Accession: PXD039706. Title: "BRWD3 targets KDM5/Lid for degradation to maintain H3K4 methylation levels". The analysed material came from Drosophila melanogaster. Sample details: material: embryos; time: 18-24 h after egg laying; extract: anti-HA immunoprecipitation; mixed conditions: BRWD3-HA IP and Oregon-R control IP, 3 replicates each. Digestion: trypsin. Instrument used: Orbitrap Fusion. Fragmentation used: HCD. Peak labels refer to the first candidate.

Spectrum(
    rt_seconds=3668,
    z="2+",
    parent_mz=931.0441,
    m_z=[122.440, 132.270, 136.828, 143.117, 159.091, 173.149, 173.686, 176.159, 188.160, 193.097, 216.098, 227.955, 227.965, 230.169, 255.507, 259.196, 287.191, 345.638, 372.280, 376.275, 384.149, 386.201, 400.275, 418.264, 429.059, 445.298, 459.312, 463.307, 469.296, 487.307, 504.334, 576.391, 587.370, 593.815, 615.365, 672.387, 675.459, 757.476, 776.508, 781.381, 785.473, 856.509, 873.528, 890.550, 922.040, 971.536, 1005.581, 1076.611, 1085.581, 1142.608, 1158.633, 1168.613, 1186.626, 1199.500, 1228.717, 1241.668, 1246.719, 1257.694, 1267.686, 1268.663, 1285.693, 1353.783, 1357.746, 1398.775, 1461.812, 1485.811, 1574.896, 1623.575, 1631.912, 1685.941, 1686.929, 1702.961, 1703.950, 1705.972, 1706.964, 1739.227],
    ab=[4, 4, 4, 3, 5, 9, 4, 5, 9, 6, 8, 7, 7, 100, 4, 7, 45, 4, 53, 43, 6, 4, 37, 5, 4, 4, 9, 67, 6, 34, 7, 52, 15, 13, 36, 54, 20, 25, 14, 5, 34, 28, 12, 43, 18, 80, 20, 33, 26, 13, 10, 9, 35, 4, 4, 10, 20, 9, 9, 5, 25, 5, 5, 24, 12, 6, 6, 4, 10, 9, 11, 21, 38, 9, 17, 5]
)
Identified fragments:
mz,ion
376.275,y1
463.307,y2
576.391,y3
675.459,y4
776.508,y5
890.550,y6
1005.581,y7
1076.611,y8
1246.719,y10
1461.812,y12
1574.896,y13
287.191,b1
400.275,b2
487.307,b3
615.365,b4
672.387,b5
785.473,b6
856.509,b7
971.536,b8
1085.581,b9
1186.626,b10
1285.693,b11
1398.775,b12
1485.811,b13
445.298,y2-H2O
873.528,y6-NH3
1228.717,y10-H2O
1357.746,y11-NH3
469.296,b3-H2O
1168.613,b10-H2O
1267.686,b11-H2O
1268.663,b11-NH3
259.196,a1
372.280,a2
459.312,a3
587.370,a4
757.476,a6
1158.633,a10
1257.694,a11
922.040,prec-H2O++
216.098,int. SQ
386.201,int. ISQG
230.169,intact tag
Candidate sequences:
#1 [TMT6plex]-GISQGLADNTVISK[TMT6plex] (confidence 0.99)
Mods: a TMT 6/10/11-plex tag on the N-terminus and a TMT 6/10/11-plex tag on K14 | Matched intensity: 80% | Bonds covered: 13 of 13 | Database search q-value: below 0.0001 | Protein match: threonine--tRNA ligase (ThrRS, Q8MRL7) | Position in protein: 134-147 | Protein's organism: Drosophila melanogaster | Observed mass: 1860.074 Da